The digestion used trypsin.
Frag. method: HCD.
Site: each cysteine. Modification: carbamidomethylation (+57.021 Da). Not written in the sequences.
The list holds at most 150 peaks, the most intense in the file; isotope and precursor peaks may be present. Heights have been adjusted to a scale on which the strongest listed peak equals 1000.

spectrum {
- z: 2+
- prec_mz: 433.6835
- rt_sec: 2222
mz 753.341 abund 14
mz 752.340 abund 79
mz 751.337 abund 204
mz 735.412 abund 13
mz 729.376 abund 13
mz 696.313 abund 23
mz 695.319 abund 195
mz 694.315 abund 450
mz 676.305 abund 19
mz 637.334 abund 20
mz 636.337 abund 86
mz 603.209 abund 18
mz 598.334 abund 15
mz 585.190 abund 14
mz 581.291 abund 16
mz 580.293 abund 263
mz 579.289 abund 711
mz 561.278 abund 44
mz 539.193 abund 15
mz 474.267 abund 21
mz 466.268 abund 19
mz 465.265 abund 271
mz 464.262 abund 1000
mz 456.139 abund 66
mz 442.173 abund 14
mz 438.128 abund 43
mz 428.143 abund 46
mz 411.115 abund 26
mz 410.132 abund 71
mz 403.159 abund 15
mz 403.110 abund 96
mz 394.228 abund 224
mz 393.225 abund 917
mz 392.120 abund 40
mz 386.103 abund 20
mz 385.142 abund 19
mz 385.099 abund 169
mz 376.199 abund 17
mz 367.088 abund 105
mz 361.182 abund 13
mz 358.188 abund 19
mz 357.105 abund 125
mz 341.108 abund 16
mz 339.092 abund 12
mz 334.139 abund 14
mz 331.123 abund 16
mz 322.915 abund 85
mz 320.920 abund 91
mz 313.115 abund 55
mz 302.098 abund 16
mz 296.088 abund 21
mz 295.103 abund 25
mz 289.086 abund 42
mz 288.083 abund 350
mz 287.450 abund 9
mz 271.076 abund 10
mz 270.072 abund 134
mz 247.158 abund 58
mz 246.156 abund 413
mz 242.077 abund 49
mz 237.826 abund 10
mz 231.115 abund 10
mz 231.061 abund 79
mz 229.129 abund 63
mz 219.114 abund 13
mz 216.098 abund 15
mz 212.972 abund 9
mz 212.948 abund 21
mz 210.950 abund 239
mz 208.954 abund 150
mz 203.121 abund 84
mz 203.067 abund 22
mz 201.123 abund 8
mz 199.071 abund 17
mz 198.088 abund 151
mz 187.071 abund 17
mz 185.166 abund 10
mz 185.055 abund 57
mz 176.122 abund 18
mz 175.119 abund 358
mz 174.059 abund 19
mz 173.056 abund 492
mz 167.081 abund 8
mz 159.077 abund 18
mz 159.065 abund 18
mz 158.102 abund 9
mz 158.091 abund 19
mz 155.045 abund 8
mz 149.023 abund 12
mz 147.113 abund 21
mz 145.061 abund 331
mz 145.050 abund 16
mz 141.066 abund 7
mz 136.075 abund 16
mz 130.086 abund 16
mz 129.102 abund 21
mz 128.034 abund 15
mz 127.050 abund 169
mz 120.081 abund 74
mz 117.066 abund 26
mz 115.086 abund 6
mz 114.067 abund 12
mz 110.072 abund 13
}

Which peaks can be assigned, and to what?
- 175.119: y1
- 246.156: y2
- 393.225: y3
- 464.262: y4
- 579.289: y5
- 694.315: y6
- 751.337: y7
- 173.056: b2
- 288.083: b3
- 403.110: b4
- 158.091: y1-NH3
- 229.129: y2-NH3
- 376.199: y3-NH3
- 561.278: y5-H2O
- 676.305: y6-H2O
- 155.045: b2-H2O
- 270.072: b3-H2O
- 385.099: b4-H2O
- 456.139: b5-H2O
- 603.209: b6-H2O
- 145.061: a2
- 159.077: internal DA-CO
- 187.071: internal DA
- 203.067: internal DD-CO
- 219.114: internal AF
- 231.061: internal DD
- 302.098: internal DDA
- 334.139: internal DAF
- 120.081: F immonium
- 174.059: b2 13C
- 176.122: y1 13C
- 247.158: y2 13C
- 271.076: b3-H2O 13C
- 289.086: b3 13C
- 386.103: b4-H2O 13C
- 394.228: y3 13C
- 465.265: y4 13C
- 466.268: y4 13C2
- 580.293: y5 13C
- 581.291: y5 13C2
- 695.319: y6 13C
- 752.340: y7 13C
- 753.341: y7 13C2

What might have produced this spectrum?
  N[Deamidated]GDDAFAR [confident, 99%]

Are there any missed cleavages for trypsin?
Zero missed sites.

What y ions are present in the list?
y1, y2, y3, y4, y5, y6 and y7.

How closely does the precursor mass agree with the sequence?
That is an error of -4.8 ppm, since the calculated m/z is 433.6856.